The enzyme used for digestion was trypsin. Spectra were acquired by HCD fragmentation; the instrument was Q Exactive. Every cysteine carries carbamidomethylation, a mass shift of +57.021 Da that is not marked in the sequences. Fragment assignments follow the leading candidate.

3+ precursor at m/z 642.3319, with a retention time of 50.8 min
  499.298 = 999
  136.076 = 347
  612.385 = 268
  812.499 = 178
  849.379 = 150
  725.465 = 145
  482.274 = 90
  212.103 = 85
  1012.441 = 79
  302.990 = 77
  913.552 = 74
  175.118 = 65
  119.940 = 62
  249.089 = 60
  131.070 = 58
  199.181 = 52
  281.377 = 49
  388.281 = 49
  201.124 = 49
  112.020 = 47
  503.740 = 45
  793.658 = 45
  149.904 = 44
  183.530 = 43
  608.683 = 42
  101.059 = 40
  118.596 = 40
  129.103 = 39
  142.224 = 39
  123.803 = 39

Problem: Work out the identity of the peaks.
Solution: 175.12 = y1 | 499.30 = y4 | 612.39 = y5 | 725.47 = y6 | 812.50 = y7 | 913.55 = y8 | 249.09 = b2 | 849.38 = b7 | 1012.44 = b8 | 482.27 = y4-NH3 | 201.12 = internal SL | 212.10 = internal PN | 136.08 = imm(Y)

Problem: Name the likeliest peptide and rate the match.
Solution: M[+15.9949]TLDRSEYTSLIPNLR
Confidence in the match: near certain
Competing matches: n/a

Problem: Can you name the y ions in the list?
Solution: y1, y4, y5, y6, y7 and y8.

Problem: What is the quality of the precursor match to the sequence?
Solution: Calculated m/z: 642.3314; error: +0.8 ppm.

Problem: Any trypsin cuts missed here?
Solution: 1, located after R5.

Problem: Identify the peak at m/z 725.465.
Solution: m/z 725.465 = y6; the last 6 residues (LIPNLR), charge 1+.